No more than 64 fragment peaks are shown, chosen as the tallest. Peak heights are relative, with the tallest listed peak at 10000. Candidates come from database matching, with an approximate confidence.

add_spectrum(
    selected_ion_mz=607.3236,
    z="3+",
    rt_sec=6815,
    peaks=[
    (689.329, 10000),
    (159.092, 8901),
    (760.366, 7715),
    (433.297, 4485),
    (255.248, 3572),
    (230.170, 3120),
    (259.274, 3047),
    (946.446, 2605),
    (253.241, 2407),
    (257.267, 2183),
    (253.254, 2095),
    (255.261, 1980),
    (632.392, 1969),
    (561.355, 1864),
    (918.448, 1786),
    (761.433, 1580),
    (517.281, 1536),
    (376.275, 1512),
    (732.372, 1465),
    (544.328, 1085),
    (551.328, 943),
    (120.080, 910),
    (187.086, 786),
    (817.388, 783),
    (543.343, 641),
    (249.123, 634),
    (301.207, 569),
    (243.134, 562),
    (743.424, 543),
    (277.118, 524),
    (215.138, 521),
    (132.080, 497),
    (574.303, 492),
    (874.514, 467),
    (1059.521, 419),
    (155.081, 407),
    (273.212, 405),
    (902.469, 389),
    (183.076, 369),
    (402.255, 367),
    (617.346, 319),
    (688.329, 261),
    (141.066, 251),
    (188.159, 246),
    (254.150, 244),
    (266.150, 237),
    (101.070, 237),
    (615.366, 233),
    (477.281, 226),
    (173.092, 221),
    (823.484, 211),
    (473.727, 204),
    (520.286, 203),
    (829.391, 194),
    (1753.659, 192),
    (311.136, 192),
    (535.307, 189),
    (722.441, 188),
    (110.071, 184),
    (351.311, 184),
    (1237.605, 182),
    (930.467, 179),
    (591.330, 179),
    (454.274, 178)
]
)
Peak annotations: immonium Q at 101.070 | immonium W at 159.092 | LE-CO internal at 215.138 | whole tag at 230.170 | LE internal at 243.134 | a1 at 273.212 | b1 at 301.207 | y1 at 376.275 | b2 at 402.255 | y2 at 433.297 | b3 at 517.281 | y3-H2O at 543.343 | y3-NH3 at 544.328 | y3 at 561.355 | b4 at 574.303 | y4-NH3 at 615.366 | y4 at 632.392 | b5 at 689.329 | a6 at 732.372 | y5-H2O at 743.424 | b6 at 760.366 | y5 at 761.433 | y6 at 874.514 | a7 at 918.448 | b7 at 946.446 | b8 at 1059.521
Possible identities:
1) (tmt)-ATN(deam)GDAWLEAQGK(tmt): 99%
Calculated monoisotopic mass: 1818.9518 Da | Mass error: -1.5 ppm | Intensity explained: 68% | Bonds covered: 12 of 12 | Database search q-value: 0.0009 | Protein match: Molecular chaperone DnaK (MGAL_10B029984, A0A8B6FW92) | Residues: 145-157 | Protein's organism: Mytilus galloprovincialis | Precursor neutral mass: 1818.949 Da | Residues whose order the peaks leave open: none

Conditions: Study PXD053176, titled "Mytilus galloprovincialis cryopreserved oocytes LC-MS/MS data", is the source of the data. The sample was obtained from Mytilus galloprovincialis. Sample details: material: oocytes; multiplexed conditions: seawater control, DMSO 1.5 M, ethylene glycol 1.5 M, each cryoprotectant with flash freezing or monitored slow freezing; fraction: 3. The sample was digested using trypsin. These spectra were measured on LTQ Orbitrap Elite.